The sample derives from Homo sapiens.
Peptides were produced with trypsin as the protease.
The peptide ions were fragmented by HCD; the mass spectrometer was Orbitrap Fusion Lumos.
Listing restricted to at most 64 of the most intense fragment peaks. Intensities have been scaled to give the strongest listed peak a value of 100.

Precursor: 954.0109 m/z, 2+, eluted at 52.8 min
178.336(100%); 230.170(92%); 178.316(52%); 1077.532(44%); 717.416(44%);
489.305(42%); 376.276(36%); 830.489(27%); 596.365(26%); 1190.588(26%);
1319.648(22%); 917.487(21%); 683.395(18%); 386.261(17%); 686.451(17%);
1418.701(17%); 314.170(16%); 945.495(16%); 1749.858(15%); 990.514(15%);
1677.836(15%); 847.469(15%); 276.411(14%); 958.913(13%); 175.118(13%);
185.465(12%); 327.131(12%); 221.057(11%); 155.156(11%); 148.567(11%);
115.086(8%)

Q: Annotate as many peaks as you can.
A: 376.276 = y_1, 596.365 = y_3, 683.395 = y_4, 917.487 = y_6, 1077.532 = y_7, 1190.588 = y_8, 1319.648 = y_9, 1418.701 = y_10, 489.305 = b_2, 717.416 = b_4, 830.489 = b_5, 990.514 = b_6, 945.495 = precursor-NH3^2, 230.170 = tag ion

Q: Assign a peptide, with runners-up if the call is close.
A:
- MK[TMT6plex]VELC[Carbamidomethyl]SFSGYK[TMT6plex] | 99%

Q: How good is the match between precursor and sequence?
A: Referenced to the computed m/z of 954.0122, the error is -1.3 ppm.

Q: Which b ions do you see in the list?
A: b2, b4, b5 and b6.

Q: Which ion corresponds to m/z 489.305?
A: The peak at m/z 489.305 is assigned to b_2, which represents the first 2 residues (MK), charge 1+.